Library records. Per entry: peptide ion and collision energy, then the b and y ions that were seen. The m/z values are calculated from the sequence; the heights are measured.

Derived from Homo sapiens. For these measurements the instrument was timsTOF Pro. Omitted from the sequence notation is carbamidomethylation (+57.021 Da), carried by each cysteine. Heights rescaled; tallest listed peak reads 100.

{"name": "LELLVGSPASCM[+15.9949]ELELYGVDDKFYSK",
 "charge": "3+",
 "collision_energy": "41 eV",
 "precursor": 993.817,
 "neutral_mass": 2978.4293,
 "mzs": [243.13,356.22,397.21,469.30,529.76,544.28,568.37,625.39,667.83,672.37,712.42,787.40,902.43,1006.95,1058.52,1085.99,1134.51,1178.03,1206.54,1221.58,1256.07,1312.62,1334.66,1369.16,1463.71],
 "intensities": [71,95,62,100,34,38,64,26,54,50,56,28,11,45,11,57,58,28,82,8,36,22,28,30,18],
 "annotation": ["b2","b3","y3","b4","y9++","y4","b5","b6","y11++","y5","b7","y6","y7","y16++","y9","y18++","y19++","y20++","y21++","y10","y22++","y23++","y11","y24++","y12"]}

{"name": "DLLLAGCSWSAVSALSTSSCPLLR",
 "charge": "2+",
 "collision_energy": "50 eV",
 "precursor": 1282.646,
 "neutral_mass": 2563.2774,
 "mzs": [288.20,342.20,401.29,455.29,498.34,526.32,583.34,658.37,743.38,745.40,830.41,832.43,933.48,1016.49,1020.51,1103.52,1133.60,1204.64,1273.62,1291.67,1360.66,1390.74,1461.77,1544.78],
 "intensities": [100,59,32,69,47,65,20,36,27,34,10,32,34,45,73,33,20,49,21,78,22,9,18,35],
 "annotation": ["y2","b3","y3","b4","y4","b5","b6","y5","b7","y6","b8","y7","y8","b9","y9","b10","y10","y11","b12","y12","b13","y13","y14","b15"]}

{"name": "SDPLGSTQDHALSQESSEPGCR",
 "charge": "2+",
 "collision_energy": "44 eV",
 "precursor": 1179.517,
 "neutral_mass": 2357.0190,
 "mzs": [392.17,470.22,489.22,658.30,792.33,901.39,1049.43,1249.55,1437.66],
 "intensities": [100,26,82,40,82,57,32,12,46],
 "annotation": ["y3","b5","y4","b7","y7","b9","y9","y11","b14"]}

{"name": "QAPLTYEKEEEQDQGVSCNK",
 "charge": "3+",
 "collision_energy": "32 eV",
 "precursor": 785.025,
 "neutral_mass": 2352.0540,
 "mzs": [297.16,421.19,508.22,511.29,607.29,659.81,664.31,674.35,723.84,781.35,792.37,803.39,907.39,921.89,972.42,1028.96,1035.45,1077.49,1164.49,1293.54],
 "intensities": [39,61,96,39,45,40,100,23,66,45,26,54,83,87,99,92,68,63,34,11],
 "annotation": ["b3","y3","y4","b5","y5","b11++","y6","b6","b12++","b13++","y7","b7","y8","y15++","y16++","y17++","y9","y18++","y10","y11"]}

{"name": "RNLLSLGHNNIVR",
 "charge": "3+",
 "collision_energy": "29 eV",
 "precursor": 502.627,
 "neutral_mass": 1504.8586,
 "mzs": [274.19,292.68,376.71,384.24,387.27,405.22,446.26,461.76,497.32,501.31,503.28,505.28,560.30,561.82,584.35,615.36,616.85,618.36,666.38,675.39,697.44,752.42,754.46,809.44,891.52,922.52,1005.56,1009.55],
 "intensities": [24,31,14,48,12,49,15,19,32,19,60,16,25,25,69,100,12,8,10,19,16,33,98,15,11,12,13,6],
 "annotation": ["y2","b5++","y6++","b3","y3","y7++","b8++","y8++","b4","y4","b9++","y9++","b10++","y10++","b5","y5","b11++","y11++","b12++","y12++","b6","y6","b7","y7","b8","y8","b9","y9"]}

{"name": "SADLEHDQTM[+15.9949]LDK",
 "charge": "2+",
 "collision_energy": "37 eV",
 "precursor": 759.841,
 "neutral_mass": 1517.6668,
 "mzs": [262.14,274.10,375.22,387.19,516.23,522.26,623.31,653.29,751.37,768.32,866.39,1003.45,1132.49,1144.46,1245.58],
 "intensities": [36,100,81,73,59,81,87,69,80,67,14,63,80,54,49],
 "annotation": ["y2","b3","y3","b4","b5","y4","y5","b6","y6","b7","y7","y8","y9","b10","y10"]}

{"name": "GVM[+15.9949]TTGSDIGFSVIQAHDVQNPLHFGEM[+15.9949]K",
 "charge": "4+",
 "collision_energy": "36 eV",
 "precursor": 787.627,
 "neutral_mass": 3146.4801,
 "mzs": [294.15,304.13,405.18,423.19,480.21,487.74,506.23,563.25,608.79,627.28,715.84,764.34,765.31,784.37,819.89,877.42,883.92,940.46,974.48,989.99,1033.51,1107.04,1135.55,1136.04,1192.10,1192.58,1216.58,1249.61,1315.65,1321.64],
 "intensities": [28,70,10,46,56,32,29,11,65,10,70,78,38,60,30,19,27,44,27,65,81,34,100,42,75,53,42,35,43,23],
 "annotation": ["y2","b3","b4","y3","y4","y8++","b5","b6","y10++","y5","y12++","y6","b8","y13++","y14++","y7","y15++","y16++","y8","y17++","y18++","y19++","y20++","b22++","y21++","b23++","y10","y22++","y11","y24++"]}

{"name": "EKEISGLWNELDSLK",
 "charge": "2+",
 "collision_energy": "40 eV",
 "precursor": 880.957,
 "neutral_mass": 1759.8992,
 "mzs": [258.14,347.23,387.19,462.26,500.27,575.34,587.30,644.32,704.38,757.41,818.43,943.49,1004.50,1057.53,1117.59,1174.61,1186.57,1261.64,1374.73,1503.77],
 "intensities": [58,91,100,73,89,63,61,39,28,80,70,47,59,26,36,86,51,10,26,56],
 "annotation": ["b2","y3","b3","y4","b4","y5","b5","b6","y6","b7","y7","b8","y8","b9","y9","y10","b10","y11","y12","y13"]}